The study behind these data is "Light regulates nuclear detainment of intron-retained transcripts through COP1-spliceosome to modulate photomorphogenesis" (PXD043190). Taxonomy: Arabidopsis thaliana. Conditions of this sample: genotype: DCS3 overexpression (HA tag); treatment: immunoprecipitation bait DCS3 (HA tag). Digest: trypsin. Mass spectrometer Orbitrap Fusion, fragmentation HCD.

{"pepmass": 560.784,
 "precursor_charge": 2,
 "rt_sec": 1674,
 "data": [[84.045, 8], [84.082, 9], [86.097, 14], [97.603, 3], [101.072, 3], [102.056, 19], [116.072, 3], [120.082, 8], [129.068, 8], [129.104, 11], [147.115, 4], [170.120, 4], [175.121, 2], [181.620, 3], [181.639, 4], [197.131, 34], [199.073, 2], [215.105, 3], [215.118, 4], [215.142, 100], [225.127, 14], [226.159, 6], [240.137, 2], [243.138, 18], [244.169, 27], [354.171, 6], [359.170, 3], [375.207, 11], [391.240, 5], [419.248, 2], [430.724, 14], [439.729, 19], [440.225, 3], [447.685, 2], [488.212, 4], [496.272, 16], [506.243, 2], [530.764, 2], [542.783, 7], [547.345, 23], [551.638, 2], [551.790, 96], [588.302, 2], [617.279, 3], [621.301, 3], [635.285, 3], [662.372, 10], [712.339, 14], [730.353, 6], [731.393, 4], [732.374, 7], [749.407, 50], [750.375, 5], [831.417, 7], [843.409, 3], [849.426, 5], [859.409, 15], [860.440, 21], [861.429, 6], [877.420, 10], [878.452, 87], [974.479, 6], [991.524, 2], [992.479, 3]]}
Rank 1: EIESDRFPK, probability 99%
Mods: none; Theoretical neutral mass: 1119.5560 Da; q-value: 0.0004; Observed mass: 1119.553 Da; Order not shown by the fragments: none
Explained peaks:
215.142: a2
551.790: precursor-H2O++
878.452: y7
749.407: y6
244.169: y2
547.345: y4
860.440: y7-H2O
102.056: a1
439.729: y7++
243.138: b2
496.272: y8++
859.409: b7-H2O
430.724: y7-H2O++
86.097: immonium L/I
225.127: b2-H2O
712.339: b6-H2O
375.207: y6++
129.104: y1-H2O
662.372: y5
877.420: b7
84.082: immonium K-NH3
120.082: immonium F
84.045: immonium E-H2O
732.374: y6-NH3
226.159: y2-H2O
974.479: b8
354.171: b3-H2O
730.353: b6
861.429: y7-NH3
849.426: a7
391.240: y3
147.115: y1
731.393: y6-H2O
359.170: int(SDR)
506.243: int(SDRF)